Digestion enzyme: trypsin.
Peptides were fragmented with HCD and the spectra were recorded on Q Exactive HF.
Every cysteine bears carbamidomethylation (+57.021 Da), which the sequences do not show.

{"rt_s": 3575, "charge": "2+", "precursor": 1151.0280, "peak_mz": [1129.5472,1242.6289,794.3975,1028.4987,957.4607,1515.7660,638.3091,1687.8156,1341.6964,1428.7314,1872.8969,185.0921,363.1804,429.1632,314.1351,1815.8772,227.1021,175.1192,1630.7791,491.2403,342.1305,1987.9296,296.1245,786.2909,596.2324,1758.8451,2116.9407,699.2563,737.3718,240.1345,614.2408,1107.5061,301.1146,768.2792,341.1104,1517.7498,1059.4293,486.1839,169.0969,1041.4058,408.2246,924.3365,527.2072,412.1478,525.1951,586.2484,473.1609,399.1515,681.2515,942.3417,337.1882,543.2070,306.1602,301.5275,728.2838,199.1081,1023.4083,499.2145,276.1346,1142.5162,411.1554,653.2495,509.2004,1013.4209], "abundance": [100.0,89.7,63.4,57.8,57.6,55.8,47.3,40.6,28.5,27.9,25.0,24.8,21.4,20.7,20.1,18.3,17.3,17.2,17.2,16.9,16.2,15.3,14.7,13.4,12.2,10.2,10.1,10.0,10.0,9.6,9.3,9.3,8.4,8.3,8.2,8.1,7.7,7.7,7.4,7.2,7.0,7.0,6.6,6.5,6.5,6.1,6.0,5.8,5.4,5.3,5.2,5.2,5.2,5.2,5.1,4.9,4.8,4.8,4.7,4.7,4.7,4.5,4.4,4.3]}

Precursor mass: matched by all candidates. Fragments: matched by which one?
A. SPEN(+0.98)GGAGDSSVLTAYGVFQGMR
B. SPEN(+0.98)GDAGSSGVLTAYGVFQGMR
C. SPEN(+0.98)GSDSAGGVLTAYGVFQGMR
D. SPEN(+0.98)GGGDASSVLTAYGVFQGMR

Answer A: SPEN(+0.98)GGAGDSSVLTAYGVFQGMR.

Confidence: almost certain
Peak assignments:
  1129.5472 y_10
  1242.6289 y_11
  794.3975 y_7
  1028.4987 y_9
  957.4607 y_8
  1515.7660 y_14
  638.3091 y_5
  1687.8156 y_16
  1341.6964 y_12
  1428.7314 y_13
  1872.8969 y_19
  185.0921 b_2
  363.1804 y_3
  429.1632 b_4
  314.1351 b_3
  1815.8772 y_18
  227.1021 internal-PE
  175.1192 y_1
  1630.7791 y_15
  491.2403 y_4
  342.1305 internal-PEN(+0.98)
  1987.9296 y_20
  296.1245 b_3-H2O
  786.2909 b_9
  596.2324 b_7-H2O
  1758.8451 y_17
  2116.9407 y_21
  737.3718 y_6
  614.2408 b_7
  1107.5061 y_22 2+
  301.1146 internal-N(+0.98)GGA
  768.2792 b_9-H2O
  1059.4293 b_12
  486.1839 b_5
  1041.4058 b_12-H2O
  527.2072 internal-PEN(+0.98)GGA
  525.1951 b_6-H2O
  586.2484 a_7
  399.1515 internal-PEN(+0.98)G
  942.3417 b_11-H2O
  543.2070 b_6
  306.1602 y_2
  199.1081 internal-PE-CO
  276.1346 internal-FQ
  1142.5162 parent-NH3 2+
  411.1554 b_4-H2O
  653.2495 b_8-H2O